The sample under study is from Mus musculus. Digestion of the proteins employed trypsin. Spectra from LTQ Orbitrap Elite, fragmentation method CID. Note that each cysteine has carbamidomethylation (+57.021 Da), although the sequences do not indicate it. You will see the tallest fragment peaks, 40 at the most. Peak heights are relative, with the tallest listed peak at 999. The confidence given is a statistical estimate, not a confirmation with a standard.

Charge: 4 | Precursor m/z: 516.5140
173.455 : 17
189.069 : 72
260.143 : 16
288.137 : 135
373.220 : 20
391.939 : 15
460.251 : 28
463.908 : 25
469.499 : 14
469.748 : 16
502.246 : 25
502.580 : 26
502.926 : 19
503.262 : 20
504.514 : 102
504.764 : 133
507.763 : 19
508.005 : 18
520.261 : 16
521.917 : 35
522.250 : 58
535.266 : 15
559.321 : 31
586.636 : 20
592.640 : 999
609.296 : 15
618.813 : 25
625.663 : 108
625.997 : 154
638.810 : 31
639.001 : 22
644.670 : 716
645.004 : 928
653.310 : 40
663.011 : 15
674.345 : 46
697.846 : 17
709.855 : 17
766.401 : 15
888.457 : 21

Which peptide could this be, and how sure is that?
MGVPFLLHEDHLDVSPTR - firm, 99%

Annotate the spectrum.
[(189.069, "b2"), (260.143, "a3"), (288.137, "b3"), (373.220, "y3"), (460.251, "y4"), (463.908, "b12+++"), (469.499, "y16++++"), (469.748, "y16++++ 13C"), (502.246, "b13+++"), (502.580, "b13+++ 13C"), (520.261, "y9++"), (535.266, "b14+++"), (559.321, "y5"), (592.640, "y15+++"), (625.663, "y16+++"), (625.997, "y16+++ 13C"), (638.810, "b11++"), (644.670, "y17+++"), (645.004, "y17+++ 13C"), (653.310, "y11++"), (674.345, "y6"), (709.855, "y12++"), (766.401, "y13++"), (888.457, "y15++")]